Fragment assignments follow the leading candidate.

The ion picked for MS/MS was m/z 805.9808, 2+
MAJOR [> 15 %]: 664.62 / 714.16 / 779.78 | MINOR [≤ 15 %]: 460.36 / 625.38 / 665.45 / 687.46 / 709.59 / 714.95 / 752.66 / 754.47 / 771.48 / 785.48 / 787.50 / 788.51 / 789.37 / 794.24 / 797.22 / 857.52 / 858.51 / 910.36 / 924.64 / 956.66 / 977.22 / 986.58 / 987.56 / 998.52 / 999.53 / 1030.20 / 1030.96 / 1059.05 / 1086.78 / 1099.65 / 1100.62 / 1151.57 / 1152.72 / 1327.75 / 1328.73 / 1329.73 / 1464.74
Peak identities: 687.46 = y6, 857.52 = y8 +GL, 986.58 = y9 +E, 1099.65 = y10 +I, 1327.75 = y12 +PM, 664.62 = y12^2, 714.16 = y13^2 +V, 625.38 = b6, 754.47 = b7 +E, 1151.57 = b11, 858.51 = y8 13C, 987.56 = y9 13C, 1100.62 = y10 13C, 1152.72 = b11 13C, 1328.73 = y12 13C
Match: IAVPMIEGLNLSLLK [secure, 99%]
PTMs: none | Molecular formula: C74H131N17O20S | Monoisotopic mass: 1609.9477 Da | Share of listed intensity explained: 69% | Bonds covered: 7 of 14 | Measured neutral mass: 1609.947 Da | Order not fixed by the main ion series: I1-A2, P4-M5, G8-L9, N10-L11, S12-K15

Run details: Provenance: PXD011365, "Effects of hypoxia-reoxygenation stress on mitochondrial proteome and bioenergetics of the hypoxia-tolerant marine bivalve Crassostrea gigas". Sample origin: Magallana gigas. Conditions of this sample: material: gill mitochondria; extract: phosphoprotein-enriched mitochondrial proteins. Protein digestion was performed with trypsin. Expect fragment mass errors of up to 0.5 m/z.